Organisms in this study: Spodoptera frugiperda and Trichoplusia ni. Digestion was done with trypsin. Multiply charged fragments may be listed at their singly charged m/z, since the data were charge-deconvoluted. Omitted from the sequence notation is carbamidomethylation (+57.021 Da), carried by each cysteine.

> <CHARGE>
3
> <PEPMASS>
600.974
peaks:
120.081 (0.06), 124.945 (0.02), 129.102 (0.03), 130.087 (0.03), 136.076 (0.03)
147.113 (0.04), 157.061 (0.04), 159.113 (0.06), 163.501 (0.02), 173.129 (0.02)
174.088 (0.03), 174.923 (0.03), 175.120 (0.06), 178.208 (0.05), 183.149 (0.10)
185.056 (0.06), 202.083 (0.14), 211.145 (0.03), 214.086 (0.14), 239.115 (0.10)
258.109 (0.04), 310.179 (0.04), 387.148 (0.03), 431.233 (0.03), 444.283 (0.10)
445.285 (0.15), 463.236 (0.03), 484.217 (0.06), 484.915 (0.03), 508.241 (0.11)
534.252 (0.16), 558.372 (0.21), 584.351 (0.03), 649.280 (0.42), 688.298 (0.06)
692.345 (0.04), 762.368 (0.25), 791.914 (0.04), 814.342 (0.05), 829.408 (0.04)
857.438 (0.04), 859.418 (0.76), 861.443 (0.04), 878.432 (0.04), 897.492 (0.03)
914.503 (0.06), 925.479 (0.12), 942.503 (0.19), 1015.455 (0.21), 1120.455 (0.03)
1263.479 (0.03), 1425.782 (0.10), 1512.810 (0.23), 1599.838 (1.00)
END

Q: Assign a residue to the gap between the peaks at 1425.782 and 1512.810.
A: Observed 87.028, residue mass 87.032, matched to serine (S).

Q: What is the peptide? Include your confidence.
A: SNSSVRPTLPLDETER (confidence 0.99)

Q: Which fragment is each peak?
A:
- y14, 1599.838
- y7, 859.418
- y5, 649.280
- y6, 762.368
- y13, 1512.810
- b9, 942.503
- y4, 534.252
- b2, 202.083
- b9-NH3, 925.479
- LP-CO internal, 183.149
- y12, 1425.782
- y1, 175.120
- b2-NH3, 185.056
- a9, 914.503
- b8, 829.408
- y14-NH3++, 791.914
- y15++, 857.438
- a2, 174.088
- b9-NH3++, 463.236
- LP internal, 211.145

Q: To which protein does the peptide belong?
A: Uncharacterized protein LOC113496879 (LOC113496879, A0A7E5VUP5, Trichoplusia ni), residues 328 to 343.